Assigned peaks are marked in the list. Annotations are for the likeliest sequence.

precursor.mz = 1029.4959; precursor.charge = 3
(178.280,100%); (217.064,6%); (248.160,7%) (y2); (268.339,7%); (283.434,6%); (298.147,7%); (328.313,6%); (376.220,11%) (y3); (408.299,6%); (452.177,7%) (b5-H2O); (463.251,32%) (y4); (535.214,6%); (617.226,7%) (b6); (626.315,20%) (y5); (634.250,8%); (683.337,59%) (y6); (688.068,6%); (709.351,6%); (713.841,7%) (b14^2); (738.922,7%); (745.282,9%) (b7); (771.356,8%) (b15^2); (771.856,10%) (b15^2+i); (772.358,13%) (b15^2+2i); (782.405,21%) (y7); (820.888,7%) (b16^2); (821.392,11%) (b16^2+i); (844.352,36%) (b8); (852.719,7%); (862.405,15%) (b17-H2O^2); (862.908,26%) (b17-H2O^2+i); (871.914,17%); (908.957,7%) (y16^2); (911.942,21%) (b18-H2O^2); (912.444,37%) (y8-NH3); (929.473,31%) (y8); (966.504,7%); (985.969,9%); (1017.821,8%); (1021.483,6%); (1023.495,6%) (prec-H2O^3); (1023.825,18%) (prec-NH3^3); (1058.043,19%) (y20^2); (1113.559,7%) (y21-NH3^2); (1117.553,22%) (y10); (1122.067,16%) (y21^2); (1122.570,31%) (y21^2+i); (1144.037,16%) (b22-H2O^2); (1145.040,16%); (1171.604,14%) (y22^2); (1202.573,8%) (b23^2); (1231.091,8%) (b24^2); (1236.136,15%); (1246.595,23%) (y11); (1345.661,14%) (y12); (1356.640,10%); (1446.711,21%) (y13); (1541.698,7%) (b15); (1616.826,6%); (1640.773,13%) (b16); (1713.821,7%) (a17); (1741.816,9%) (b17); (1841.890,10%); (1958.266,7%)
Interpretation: [Gln->pyro-Glu]-QDVGSM[Oxidation]QVQGGALRDVTVESTFVGYSQTK [0.99]
PTMs: cyclisation to pyroglutamate on the N-terminus and oxidation on M6
Mass error: -0.1 ppm
Explained intensity: 70%
Cleavages seen: 18 of 28
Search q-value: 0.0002
Measured neutral mass: 3085.466 Da
Order not shown by the fragments: Q1-M6, G10-L13, S20-T21, T28-K29

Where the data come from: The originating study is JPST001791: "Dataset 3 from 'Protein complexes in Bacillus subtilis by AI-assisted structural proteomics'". Sample species: Bacillus subtilis subsp. subtilis str. 168. In-cell crosslinking mass spectrometry with the cleavable crosslinker DSSO was used to map protein-protein interactions in Bacillus subtilis. For this dataset the soluble proteome of crosslinked cells was separated by protein size exclusion chromatography into pools, each digested, with crosslinked peptides enriched and fractionated by cation exchange and peptide size exclusion chromatography before LC-MS; results were used to validate AlphaFold-Multimer models. Recorded for this sample: strain: 168; material: cells, soluble proteome; treatment: in-cell crosslinking with DSSO; extract: crosslinked peptides enriched by cation exchange and size exclusion chromatography. Proteins were digested with trypsin. Acquired on Orbitrap Fusion Lumos.